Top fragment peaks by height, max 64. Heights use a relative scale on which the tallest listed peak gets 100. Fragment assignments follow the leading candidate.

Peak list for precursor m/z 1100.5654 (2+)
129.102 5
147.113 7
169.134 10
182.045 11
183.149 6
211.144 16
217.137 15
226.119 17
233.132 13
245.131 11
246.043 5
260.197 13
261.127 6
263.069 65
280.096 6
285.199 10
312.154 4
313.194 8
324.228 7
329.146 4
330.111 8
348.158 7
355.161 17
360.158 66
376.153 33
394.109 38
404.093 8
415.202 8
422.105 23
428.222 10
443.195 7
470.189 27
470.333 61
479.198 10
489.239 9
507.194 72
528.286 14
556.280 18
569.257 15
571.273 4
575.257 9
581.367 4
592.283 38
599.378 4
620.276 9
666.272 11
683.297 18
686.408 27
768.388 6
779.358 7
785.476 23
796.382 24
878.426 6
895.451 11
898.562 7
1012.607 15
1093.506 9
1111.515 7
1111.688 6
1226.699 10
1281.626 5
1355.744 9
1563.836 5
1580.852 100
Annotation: 147.113 -> y1 +K, 260.197 -> y2 +I, 470.333 -> y4 +PL, 599.378 -> y5 +E, 686.408 -> y6 +S, 785.476 -> y7 +V, 898.562 -> y8 +I, 1012.607 -> y9 +N, 1226.699 -> y11 +DV, 1355.744 -> y12 +E, 1580.852 -> y14 +PQ, 261.127 -> b2 +LM[Oxidation], 376.153 -> b3 +D, 507.194 -> b4 +M, 620.276 -> b5 +I, 129.102 -> y1-H2O, 581.367 -> y5-H2O, 1563.836 -> y14-NH3, 312.154 -> b3-CH4SO, 443.195 -> b4-CH4SO, 556.280 -> b5-CH4SO, 233.132 -> a2, 348.158 -> a3, 479.198 -> a4, 592.283 -> a5, 183.149 -> IP-CO internal, 211.144 -> IP internal, 217.137 -> MI-CO internal, 226.119 -> PQ internal, 245.131 -> MI internal, 263.069 -> M[Oxidation]D internal, 324.228 -> PLI internal, 329.146 -> DVN internal, 355.161 -> PQE internal, 360.158 -> DMI internal, 394.109 -> M[Oxidation]DM internal, 470.189 -> PQED internal, 569.257 -> PQEDV internal, 683.297 -> PQEDVN internal
Sequences that fit:
1) LM[Oxidation]DMIPQEDVNIVSEPLIK (50%)
2) LMDM[Oxidation]IPQEDVNIVSEPLIK (50%)
The doubt is over which residue is modified.

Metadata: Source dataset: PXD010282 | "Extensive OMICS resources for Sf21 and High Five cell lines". Species listed for the study: Spodoptera frugiperda and Trichoplusia ni. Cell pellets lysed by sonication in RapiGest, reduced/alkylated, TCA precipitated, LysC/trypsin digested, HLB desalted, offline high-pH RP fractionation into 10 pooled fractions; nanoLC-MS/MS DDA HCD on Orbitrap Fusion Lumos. Conditions of this sample: strain: Sf21; material: cells; extract: tryptic peptides, high pH reversed-phase prefractionated; method: MaxQuant Andromeda peak list, HCD FTMS. Digestion protease: trypsin. Processing: isotope clusters collapsed and converted to charge 1; other peaks left as measured.